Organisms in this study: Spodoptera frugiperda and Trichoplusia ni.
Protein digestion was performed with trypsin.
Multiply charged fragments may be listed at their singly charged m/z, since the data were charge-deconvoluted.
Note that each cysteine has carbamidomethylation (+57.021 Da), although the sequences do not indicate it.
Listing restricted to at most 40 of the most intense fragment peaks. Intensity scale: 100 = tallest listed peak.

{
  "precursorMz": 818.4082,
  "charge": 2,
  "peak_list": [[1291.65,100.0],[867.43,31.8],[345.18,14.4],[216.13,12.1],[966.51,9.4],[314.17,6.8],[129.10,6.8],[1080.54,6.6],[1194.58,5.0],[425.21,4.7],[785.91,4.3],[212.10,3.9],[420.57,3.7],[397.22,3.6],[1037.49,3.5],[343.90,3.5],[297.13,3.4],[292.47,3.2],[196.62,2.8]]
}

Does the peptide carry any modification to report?
No, none.

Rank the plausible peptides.
SKEPNNVTNLNSYR
Probability: 99%

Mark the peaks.
216.13 b(2)
345.18 b(3)
425.21 y(3)
867.43 y(7)
966.51 y(8)
1080.54 y(9)
1194.58 y(10)
1291.65 y(11)

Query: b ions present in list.
b2 and b3.